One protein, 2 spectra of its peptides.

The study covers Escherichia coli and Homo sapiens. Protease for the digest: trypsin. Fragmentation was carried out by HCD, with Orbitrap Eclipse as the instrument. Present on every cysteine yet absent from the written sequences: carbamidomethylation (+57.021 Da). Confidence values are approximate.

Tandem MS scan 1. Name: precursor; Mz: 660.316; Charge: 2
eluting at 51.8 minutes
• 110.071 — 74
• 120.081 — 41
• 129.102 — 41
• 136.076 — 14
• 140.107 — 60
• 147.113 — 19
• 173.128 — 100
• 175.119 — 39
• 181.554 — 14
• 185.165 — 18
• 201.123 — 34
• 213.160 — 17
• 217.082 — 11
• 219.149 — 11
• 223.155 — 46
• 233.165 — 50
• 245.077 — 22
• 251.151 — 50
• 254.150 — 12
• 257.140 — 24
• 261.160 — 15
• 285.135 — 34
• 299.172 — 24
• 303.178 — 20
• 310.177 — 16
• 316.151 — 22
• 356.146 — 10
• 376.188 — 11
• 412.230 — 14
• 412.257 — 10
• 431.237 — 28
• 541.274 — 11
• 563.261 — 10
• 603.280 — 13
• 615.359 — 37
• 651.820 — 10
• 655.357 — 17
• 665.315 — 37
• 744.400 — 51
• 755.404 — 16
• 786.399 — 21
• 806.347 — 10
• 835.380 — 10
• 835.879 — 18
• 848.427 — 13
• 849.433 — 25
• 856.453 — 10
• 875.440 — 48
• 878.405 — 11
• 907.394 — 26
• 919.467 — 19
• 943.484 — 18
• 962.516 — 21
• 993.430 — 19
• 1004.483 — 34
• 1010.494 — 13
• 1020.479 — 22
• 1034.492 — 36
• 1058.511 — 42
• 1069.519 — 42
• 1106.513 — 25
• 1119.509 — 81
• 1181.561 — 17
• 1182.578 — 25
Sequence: SLDEMEK(+56.03)QQR
Conf.: probable
Other possibilities: none
Ion assignments: 173.128 a2+, 175.119 y1+, 201.123 b2+, 303.178 y2+, 316.151 b3+, 431.237 y3+, 615.359 y4+, 744.400 y5+, 875.440 y6+, 1004.483 y7+, 1119.509 y8+

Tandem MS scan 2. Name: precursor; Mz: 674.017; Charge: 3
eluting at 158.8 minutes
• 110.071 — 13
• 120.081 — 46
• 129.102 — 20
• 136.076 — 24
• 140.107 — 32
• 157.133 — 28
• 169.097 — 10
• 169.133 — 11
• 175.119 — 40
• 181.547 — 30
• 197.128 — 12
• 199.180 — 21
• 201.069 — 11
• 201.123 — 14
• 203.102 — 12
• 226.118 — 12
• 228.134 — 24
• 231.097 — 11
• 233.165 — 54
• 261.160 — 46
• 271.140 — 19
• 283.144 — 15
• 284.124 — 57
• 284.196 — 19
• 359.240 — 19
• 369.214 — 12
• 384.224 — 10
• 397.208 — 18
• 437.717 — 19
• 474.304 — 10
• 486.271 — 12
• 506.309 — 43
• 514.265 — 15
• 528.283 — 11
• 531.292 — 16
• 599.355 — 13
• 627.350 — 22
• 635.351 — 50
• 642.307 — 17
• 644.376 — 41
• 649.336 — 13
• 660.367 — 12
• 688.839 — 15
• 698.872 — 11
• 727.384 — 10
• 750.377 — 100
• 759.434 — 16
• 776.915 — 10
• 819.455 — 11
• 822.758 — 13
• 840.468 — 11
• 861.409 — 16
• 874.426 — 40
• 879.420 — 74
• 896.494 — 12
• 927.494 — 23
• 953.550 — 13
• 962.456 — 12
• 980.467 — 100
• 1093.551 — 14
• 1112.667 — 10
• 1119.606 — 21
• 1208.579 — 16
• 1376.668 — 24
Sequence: LFVGNLPADITEDEFK(+56.03)R
Conf.: probable
Other possibilities: none
Ion assignments: 120.081 F immonium, 169.097 int. PA, 175.119 y1+, 203.102 int. TE-CO, 228.134 int. NL, 231.097 int. TE, 233.165 a2+, 261.160 b2+, 271.140 int. VGN, 284.124 int. PAD, 359.240 y2+, 384.224 int. VGNL, 397.208 int. LPAD, 506.309 y3+, 514.265 b5-NH3+, 531.292 b5+, 627.350 b6-NH3+, 635.351 y4+, 644.376 b6+, 688.839 y11++, 750.377 y5+, 861.409 y6-H2O+, 879.420 y6+, 927.494 b9+, 962.456 y7-H2O+, 980.467 y7+, 1093.551 y8+, 1208.579 y9+, 1376.668 y11+

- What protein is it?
  Splicing factor, proline- and glutamine-rich (SFPQ, P23246, Homo sapiens).

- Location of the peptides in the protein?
  LFVGNLPADITEDEFKR (299-315), SLDEMEKQQR (496-505).

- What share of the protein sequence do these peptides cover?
  The peptides cover 27 of the 707 residues, i.e. 4%.